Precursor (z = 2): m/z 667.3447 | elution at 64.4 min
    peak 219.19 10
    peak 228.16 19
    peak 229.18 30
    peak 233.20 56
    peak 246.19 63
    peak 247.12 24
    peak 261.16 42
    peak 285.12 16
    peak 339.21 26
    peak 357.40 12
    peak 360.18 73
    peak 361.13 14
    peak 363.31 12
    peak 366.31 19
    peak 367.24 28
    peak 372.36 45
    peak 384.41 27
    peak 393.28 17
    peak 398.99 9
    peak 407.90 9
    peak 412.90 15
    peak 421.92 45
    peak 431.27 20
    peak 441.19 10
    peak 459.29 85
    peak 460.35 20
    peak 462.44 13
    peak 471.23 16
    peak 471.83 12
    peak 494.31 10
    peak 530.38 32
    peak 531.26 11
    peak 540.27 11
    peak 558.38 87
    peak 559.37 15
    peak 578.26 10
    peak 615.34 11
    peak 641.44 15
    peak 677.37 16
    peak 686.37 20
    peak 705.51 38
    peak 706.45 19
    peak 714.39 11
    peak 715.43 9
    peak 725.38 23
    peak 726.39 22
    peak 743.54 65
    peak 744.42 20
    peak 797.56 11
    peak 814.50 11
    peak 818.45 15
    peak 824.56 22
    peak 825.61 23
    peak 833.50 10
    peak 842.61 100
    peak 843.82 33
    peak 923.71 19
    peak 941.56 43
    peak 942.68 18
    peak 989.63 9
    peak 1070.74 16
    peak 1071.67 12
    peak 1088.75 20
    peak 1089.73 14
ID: QVGVPDM(ox)VVFLN [near certain]
Elemental formula: C60H96N14O18S
Error: +0.1 ppm
Backbone bonds with an ion: 5 of 11
Neutral mass: 1332.675 Da
Specificity: one end was not made by the enzyme
Order not fixed by the main ion series: Q1-V4, P5-M7, L11-N12
Annotated peaks: 246.19 = y2 | 393.28 = y3 | 384.41 = b4 | 743.54 = b7 | 842.61 = b8 | 941.56 = b9 | 1088.75 = b10 | 366.31 = b4-H2O | 824.56 = b8-H2O | 825.61 = b8-NH3 | 923.71 = b9-H2O | 1070.74 = b10-H2O | 744.42 = b7 M+1 | 942.68 = b9 M+1

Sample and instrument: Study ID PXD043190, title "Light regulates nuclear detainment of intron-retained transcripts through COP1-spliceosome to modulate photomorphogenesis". The sample comes from Arabidopsis thaliana. Conditions of this sample: genotype: DCS4 overexpression (Flag tag); treatment: immunoprecipitation bait DCS4 (Flag tag). The proteins underwent trypsin digestion. The measurements used Orbitrap Fusion as the mass spectrometer and HCD for fragmentation. Low-resolution MS/MS; allow 0.5 m/z on fragment masses.